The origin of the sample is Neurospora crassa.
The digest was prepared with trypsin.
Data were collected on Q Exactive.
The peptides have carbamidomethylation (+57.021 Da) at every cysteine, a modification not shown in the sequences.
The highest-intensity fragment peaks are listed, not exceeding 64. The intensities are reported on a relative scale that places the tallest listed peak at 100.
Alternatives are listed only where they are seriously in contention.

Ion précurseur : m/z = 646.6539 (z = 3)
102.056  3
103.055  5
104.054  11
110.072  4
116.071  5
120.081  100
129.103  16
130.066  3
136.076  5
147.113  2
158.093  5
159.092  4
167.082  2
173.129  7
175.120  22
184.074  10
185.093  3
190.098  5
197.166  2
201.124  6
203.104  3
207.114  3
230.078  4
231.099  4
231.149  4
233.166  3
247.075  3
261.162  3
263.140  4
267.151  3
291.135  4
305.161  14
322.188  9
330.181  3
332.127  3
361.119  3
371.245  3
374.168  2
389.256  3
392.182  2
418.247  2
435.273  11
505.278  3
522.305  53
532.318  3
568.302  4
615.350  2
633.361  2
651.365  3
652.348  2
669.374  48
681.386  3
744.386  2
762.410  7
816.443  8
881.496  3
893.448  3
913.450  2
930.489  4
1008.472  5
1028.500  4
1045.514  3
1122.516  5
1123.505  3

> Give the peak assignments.
175.120 y(1) +R, 322.188 y(2) +F, 435.273 y(3) +L, 522.305 y(4) +S, 669.374 y(5) +F, 816.443 y(6) +F, 930.489 y(7) +N, 1045.514 y(8) +D, 389.256 b(3) +KLF, 532.318 b(4) +E(me), 633.361 b(5) +T, 762.410 b(6) +E, 893.448 b(7) +M, 1008.472 b(8) +D, 1122.516 b(9) +N, 158.093 y(1)-NH3, 305.161 y(2)-NH3, 418.247 y(3)-NH3, 505.278 y(4)-NH3, 651.365 y(5)-H2O, 652.348 y(5)-NH3, 371.245 b(3)-H2O, 615.350 b(5)-H2O, 173.129 internal SL-CO, 201.124 internal SL, 203.104 internal TE-CO, 230.078 internal DN, 231.099 internal TE, 233.166 internal LF-CO, 247.075 internal MD, 261.162 internal LF, 263.140 internal FE(me)-CO, 291.135 internal FE(me), 361.119 internal MDN, 392.182 internal FE(me)T, 102.056 immonium E, 104.054 immonium M, 120.081 immonium F

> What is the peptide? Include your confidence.
KLFE(me)TEMDNFFSLFR (confidence 0.90)